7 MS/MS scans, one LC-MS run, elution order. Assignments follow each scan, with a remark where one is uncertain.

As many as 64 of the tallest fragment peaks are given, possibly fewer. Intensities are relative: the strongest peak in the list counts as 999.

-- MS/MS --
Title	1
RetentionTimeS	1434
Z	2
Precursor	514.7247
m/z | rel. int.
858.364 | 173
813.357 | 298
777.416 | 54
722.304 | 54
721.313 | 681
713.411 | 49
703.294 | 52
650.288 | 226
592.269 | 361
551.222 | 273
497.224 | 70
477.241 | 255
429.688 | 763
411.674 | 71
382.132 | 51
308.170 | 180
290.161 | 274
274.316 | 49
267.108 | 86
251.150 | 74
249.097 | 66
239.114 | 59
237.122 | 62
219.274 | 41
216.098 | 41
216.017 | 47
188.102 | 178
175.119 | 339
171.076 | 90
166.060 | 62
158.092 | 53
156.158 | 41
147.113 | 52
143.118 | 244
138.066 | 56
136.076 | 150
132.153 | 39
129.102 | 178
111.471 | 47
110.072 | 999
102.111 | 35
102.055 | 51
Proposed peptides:
- NTYVC[Carbamidomethyl]SER, likely
Labelled peaks: E immonium (102.06); Y immonium (136.08); y_1-NH3 (158.09); y_1 (175.12); a_2 (188.10); b_2 (216.10); y_4-H2O(2+) (267.11); y_4 (551.22); y_5 (650.29); y_6 (813.36)

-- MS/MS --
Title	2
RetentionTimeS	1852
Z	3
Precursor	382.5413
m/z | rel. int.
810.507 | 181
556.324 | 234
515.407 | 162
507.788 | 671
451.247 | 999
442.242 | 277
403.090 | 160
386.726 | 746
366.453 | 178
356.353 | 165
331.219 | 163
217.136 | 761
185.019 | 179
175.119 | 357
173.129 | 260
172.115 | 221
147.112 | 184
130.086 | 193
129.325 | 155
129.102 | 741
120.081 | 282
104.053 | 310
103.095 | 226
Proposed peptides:
- MLEAQLERR, probable
Monoisotopic mass: 1144.6023 Da
Mass error: -0.2 ppm
Species: Homo sapiens
Labelled peaks: M immonium (104.05); y_1 (175.12); a_2 (217.14); y_2 (331.22); y_6(2+) (386.73); y_7-H2O(2+) (442.24); y_7(2+) (451.25); y_8(2+) (507.79); y_4-NH3 (556.32)

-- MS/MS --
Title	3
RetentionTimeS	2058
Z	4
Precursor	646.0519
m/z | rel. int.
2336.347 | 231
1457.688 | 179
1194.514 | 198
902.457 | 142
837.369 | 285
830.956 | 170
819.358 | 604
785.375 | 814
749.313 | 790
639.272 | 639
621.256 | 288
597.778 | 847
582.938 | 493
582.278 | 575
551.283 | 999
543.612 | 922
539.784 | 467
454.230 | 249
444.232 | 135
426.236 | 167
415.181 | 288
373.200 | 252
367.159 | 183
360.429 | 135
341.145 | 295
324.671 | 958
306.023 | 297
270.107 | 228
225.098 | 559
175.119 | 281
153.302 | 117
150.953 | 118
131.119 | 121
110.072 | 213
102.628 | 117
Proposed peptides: no reliable match

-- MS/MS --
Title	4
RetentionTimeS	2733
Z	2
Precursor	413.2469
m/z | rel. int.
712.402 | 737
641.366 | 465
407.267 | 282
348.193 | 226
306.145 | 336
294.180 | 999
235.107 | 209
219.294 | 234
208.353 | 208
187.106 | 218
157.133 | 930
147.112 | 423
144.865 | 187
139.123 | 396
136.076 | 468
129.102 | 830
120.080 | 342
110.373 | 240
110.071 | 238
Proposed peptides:
- IAAYLFK, probable
Monoisotopic mass: 824.4796 Da
Mass error: -0.5 ppm
Labelled peaks: F immonium (120.08); y_1-H2O (129.10); Y immonium (136.08); y_1 (147.11); a_2 (157.13); internal-AY (235.11); y_2 (294.18); internal-AAY (306.15); y_6-NH3(2+) (348.19); y_3 (407.27); y_5 (641.37); y_6 (712.40)

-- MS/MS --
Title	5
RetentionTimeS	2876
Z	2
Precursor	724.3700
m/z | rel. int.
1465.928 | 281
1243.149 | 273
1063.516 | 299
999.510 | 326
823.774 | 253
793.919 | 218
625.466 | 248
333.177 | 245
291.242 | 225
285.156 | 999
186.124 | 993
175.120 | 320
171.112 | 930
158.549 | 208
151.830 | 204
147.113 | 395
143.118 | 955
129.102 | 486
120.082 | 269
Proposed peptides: unassigned

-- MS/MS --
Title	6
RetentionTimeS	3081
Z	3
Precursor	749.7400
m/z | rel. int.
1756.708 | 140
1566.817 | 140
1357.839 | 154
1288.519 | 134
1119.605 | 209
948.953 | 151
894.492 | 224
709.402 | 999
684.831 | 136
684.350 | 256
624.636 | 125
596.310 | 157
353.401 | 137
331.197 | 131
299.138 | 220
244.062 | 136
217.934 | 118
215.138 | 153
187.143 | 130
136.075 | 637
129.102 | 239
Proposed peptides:
- [Gln->pyro-Glu]-QRQSILPPPQGPAPIPFQHR, probable
Monoisotopic mass: 2246.2073 Da
Mass error: -4.0 ppm
Species: Homo sapiens
Labelled peaks: b_5 (596.31); y_5 (684.35); b_6 (709.40); y_7 (894.49); y_10 (1119.61)

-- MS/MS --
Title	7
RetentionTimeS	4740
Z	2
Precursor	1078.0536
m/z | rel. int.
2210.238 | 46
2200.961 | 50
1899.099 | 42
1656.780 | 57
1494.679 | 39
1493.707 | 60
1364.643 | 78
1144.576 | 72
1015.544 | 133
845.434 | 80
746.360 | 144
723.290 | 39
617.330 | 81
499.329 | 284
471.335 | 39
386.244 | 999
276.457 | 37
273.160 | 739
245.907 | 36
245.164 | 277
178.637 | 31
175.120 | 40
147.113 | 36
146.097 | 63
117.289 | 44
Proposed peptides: unidentified

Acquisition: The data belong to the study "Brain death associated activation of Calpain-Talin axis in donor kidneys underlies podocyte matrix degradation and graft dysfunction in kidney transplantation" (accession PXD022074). The sample under study is from Homo sapiens. Recorded for this sample: run type: fraction series; material: kidney cortex biopsy, pooled; fraction: gel slice 09. The peptides result from digestion with trypsin. Data acquired on Q Exactive HF.